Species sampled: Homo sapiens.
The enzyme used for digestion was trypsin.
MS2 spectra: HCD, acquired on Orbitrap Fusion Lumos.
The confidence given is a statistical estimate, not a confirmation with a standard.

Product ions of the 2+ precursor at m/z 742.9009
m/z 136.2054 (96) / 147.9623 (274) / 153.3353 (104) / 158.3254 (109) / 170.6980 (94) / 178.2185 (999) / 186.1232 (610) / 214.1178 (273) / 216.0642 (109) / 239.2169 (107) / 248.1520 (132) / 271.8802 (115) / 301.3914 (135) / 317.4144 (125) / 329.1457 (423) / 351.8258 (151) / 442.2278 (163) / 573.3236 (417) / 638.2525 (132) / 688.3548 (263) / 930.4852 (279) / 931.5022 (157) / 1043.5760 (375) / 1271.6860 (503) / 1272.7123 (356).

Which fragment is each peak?
186.1232 (a2); 214.1178 (b2); 329.1457 (b3); 442.2278 (b4); 573.3236 (y5); 688.3548 (y6); 930.4852 (y7); 1043.5760 (y8); 1271.6860 (y10)

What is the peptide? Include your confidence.
  NVDILK(gg)DPETVK, 0.99

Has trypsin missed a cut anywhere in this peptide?
It has none.